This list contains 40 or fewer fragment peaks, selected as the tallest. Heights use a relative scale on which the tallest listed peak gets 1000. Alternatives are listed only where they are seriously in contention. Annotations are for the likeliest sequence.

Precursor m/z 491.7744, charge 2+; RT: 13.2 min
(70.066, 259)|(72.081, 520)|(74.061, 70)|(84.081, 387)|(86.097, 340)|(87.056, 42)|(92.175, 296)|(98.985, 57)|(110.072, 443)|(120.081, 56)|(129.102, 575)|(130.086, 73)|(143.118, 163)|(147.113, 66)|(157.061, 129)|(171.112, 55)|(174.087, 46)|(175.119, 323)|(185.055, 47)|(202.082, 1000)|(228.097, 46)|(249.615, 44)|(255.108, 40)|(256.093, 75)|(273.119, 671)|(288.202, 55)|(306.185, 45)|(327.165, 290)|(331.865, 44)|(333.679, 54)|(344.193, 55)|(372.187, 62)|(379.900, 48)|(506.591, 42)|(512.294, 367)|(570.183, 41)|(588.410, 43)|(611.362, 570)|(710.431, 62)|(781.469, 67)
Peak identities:
202.082	b_2
273.119	b_3
611.362	y_5
72.081	imm(V)
110.072	imm(H)
512.294	y_4
86.097	imm(L/I)
175.119	y_1
143.118	int(AV-CO)
256.093	b_3-NH3
781.469	y_7
372.187	b_4
710.431	y_6
288.202	y_2
344.193	a_4
171.112	int(AV)
185.055	b_2-NH3
174.087	a_2
306.185	y_5^2
87.056	imm(N)
255.108	b_3-H2O
Best hit: SNAVVSHIR [0.99]
Formula: C41H71N15O13 | Calculated monoisotopic mass: 981.5356 Da | Precursor mass error: -1.4 ppm | Intensity explained: 66% | Cleavages seen: 6 of 8 | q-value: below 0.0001 | Protein match: Amidotransferase (VSAL_I2392, B6EJU5) | Protein positions: 71-79 | Taxon: Aliivibrio salmonicida | Measured neutral mass: 981.534 Da | Stretches of unproven order: S1-N2, S6-H7

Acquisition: Organism: Aliivibrio salmonicida LFI1238. Recorded for this sample: strain: LFI1238; medium: minimal medium with 1% beta-chitin as sole carbon source; time: mid-exponential phase. Proteins were digested with trypsin. Instrument = Q Exactive; fragmentation = HCD.